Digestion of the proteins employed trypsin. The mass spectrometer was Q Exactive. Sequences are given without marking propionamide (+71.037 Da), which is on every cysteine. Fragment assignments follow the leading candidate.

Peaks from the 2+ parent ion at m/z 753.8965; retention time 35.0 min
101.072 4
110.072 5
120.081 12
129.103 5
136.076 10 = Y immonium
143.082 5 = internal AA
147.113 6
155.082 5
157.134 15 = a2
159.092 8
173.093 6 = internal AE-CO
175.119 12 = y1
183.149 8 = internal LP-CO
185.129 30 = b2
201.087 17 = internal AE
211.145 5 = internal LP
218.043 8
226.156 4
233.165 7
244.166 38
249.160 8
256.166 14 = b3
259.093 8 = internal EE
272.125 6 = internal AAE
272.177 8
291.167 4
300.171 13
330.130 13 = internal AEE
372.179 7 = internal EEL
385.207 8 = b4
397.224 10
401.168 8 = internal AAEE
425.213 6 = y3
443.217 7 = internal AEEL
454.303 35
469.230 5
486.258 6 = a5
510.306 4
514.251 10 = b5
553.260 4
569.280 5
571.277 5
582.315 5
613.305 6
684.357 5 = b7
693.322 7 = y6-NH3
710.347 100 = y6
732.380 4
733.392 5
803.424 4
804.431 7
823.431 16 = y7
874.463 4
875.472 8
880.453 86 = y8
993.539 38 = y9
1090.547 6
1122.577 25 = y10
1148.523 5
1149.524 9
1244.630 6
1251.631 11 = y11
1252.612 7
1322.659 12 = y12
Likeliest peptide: LAAEELGLPTSSYR 99%
Modifications: none | Chemical formula: C66H107N17O23 | Monoisotopic mass: 1505.7726 Da | Bond coverage: 9 of 13 | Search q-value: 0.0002